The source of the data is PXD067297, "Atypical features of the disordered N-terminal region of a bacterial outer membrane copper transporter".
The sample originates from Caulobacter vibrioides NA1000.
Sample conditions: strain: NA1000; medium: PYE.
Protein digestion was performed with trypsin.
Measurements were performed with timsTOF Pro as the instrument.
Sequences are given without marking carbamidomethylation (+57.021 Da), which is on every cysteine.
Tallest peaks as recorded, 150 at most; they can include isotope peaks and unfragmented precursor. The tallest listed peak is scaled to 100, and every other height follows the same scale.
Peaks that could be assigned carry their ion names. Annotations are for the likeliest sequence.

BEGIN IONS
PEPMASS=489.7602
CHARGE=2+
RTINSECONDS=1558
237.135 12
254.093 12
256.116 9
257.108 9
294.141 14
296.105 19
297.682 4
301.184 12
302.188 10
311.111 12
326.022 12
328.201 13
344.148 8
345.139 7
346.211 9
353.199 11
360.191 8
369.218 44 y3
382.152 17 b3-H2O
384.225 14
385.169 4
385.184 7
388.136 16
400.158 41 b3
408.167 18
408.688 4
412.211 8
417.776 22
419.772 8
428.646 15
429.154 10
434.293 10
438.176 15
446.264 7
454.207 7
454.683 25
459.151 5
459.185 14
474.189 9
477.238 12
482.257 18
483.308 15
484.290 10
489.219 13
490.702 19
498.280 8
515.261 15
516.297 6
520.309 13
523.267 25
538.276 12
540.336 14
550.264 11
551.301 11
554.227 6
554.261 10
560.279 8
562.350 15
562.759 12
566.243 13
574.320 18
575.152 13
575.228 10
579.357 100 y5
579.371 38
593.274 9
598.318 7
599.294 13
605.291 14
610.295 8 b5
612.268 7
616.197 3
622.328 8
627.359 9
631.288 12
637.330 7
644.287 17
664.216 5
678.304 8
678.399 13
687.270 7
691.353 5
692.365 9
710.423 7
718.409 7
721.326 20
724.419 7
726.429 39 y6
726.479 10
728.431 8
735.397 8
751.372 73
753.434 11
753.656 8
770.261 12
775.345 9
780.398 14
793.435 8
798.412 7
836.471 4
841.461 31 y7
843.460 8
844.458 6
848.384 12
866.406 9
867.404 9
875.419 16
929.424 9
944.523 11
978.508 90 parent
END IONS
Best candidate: HDFPLPPR - very likely
PTMs: none | Molecular formula: C46H67N13O11 | Monoisotopic mass: 977.5083 Da | Explained intensity: 24% | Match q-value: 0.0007 | Protein match: Trigger factor (tig, B8GX17) | Location: 304-311 | Protein's organism: Caulobacter vibrioides | Precursor neutral mass: 977.506 Da